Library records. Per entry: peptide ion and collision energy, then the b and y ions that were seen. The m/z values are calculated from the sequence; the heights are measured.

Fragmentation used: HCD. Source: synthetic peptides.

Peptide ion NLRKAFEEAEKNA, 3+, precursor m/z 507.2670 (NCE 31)
658.852=100 [b11++];594.804=74 [b10++];204.098=52 [y2];661.315=39 [y6];332.193=35 [y3]
530.283=35 [b9++];1188.601=35 [b10];461.235=30 [y4];512.330=30 [b4];365.722=26 [b6++]
494.764=26 [b8++];532.273=26 [y5];583.367=26 [b5];228.134=22 [b2];430.243=17 [b7++]
859.478=17 [b7]

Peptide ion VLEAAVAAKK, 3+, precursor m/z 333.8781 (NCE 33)
417.282=100 [y4];275.208=57 [y2];147.113=56 [y1];346.245=39 [y3];516.350=37 [y5]
658.425=36 [y7];587.388=33 [y6];213.160=24 [b2];787.467=14 [y8];342.202=10 [b3]
258.679=4 [y5++];413.239=4 [b4];209.145=3 [y4++]

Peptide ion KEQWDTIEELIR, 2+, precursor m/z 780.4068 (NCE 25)
873.504=100 [y7];1174.610=91 [y9];988.531=89 [y8];687.310=71 [b5];175.119=62 [y1]
659.372=56 [y5];1302.669=55 [y10];386.203=52 [b3];530.330=51 [y4];401.287=35 [y3]
572.283=35 [b4];258.145=30 [b2];716.359=29 [y11++];651.838=27 [y10++];288.203=21 [y2]
901.441=20 [b7];1431.711=20 [y11];1030.484=19 [b8];788.357=16 [b6];1159.527=10 [b9]
1272.611=7 [b10];1385.695=7 [b11];580.267=6 [b9++]

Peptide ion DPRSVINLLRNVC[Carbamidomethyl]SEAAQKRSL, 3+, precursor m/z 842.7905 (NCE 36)
1079.592=100 [y19++];773.463=67 [y7];1149.568=67 [y10];986.541=33 [y17++]

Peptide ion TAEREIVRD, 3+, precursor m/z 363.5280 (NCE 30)
494.265=100 [y8++];458.746=48 [y7++];394.225=12 [y6++];389.214=8 [y3];173.092=6 [b2]
631.341=6 [y5];502.298=4 [y4];290.146=3 [y2]